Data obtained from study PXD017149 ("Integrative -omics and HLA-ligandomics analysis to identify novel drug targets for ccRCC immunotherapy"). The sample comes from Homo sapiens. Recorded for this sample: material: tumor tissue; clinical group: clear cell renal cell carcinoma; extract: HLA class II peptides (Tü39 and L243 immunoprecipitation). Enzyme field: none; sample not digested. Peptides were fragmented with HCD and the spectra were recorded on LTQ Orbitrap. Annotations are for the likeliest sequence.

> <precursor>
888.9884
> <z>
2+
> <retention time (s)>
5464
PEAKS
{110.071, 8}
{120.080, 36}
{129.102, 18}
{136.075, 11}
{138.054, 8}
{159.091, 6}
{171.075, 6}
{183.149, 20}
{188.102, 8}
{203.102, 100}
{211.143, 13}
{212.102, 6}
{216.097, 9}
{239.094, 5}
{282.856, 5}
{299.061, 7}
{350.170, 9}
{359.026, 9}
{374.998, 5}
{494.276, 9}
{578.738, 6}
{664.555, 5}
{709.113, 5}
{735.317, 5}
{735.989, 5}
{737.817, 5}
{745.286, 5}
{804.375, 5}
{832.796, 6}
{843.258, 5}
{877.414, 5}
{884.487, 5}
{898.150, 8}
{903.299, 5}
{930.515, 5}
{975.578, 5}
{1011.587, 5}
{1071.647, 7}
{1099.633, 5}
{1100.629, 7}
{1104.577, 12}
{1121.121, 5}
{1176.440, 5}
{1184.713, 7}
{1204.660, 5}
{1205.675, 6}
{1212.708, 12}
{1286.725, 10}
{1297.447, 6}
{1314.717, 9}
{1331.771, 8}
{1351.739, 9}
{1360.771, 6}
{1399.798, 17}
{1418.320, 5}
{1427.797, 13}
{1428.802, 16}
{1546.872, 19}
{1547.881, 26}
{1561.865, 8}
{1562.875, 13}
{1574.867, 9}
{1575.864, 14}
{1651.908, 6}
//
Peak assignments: 203.10 y2, 350.17 y3, 1204.66 y10, 1351.74 y11, 1561.87 y13, 216.10 b2, 1104.58 b9, 1314.72 b11, 1427.80 b12, 1574.87 b13, 188.10 a2, 1286.73 a11, 1399.80 a12, 1546.87 a13, 120.08 imm F, 1428.80 b12 13C, 1547.88 a13 13C, 1562.88 y13 13C, 1575.86 b13 13C
Plausible peptides:
  NTPIFFIRDPILFPS, probability 99%
Mods: none
Molecular formula: C87H129N19O21
Monoisotopic mass: 1775.9610 Da
Precursor error: +0.7 ppm
Matched intensity: 53%
Protein: Catalase (CAT, P04040)
Neutral mass: 1775.962 Da
Residues whose order the peaks leave open: N1-T2, P3-I4, F6-D9, P10-I11, P14-S15